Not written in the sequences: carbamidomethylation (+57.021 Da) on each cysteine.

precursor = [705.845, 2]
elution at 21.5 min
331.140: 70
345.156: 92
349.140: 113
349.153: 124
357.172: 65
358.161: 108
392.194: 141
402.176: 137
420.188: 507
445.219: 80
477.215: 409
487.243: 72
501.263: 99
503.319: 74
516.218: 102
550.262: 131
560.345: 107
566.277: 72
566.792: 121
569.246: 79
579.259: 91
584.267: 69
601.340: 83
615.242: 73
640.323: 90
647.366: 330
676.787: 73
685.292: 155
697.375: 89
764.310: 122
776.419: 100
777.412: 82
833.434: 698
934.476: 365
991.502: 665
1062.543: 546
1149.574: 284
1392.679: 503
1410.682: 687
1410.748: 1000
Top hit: GGFSAGTGESGTGVVK
Probability correct: 99%
Intensity explained: 64%
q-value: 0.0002
Taxon: Caulobacter vibrioides
Precursor neutral mass: 1409.675 Da
Peptide ends: one end was not made by the enzyme
Order not fixed by the main ion series: G1-F3, T12-K16
Matched peaks: b(4)-H2O at 331.140 | b(4) at 349.153 | a(5) at 392.194 | b(5)-H2O at 402.176 | b(5) at 420.188 | b(6) at 477.215 | y(11)-H2O 2+ at 487.243 | y(5) at 503.319 | y(6) at 560.345 | y(13)-H2O 2+ at 566.277 | y(14)-NH3 2+ at 640.323 | y(7) at 647.366 | b(9) at 764.310 | y(8) at 776.419 | y(9) at 833.434 | y(10) at 934.476 | y(11) at 991.502 | y(12) at 1062.543 | y(13) at 1149.574 | precursor at 1410.682

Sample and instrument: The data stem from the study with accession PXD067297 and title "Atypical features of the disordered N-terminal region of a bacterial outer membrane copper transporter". Sampled organism(s): Caulobacter vibrioides NA1000. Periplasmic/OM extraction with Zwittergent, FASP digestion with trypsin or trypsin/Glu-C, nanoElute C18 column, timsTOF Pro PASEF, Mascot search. The sample was digested using trypsin. Data acquired on timsTOF Pro.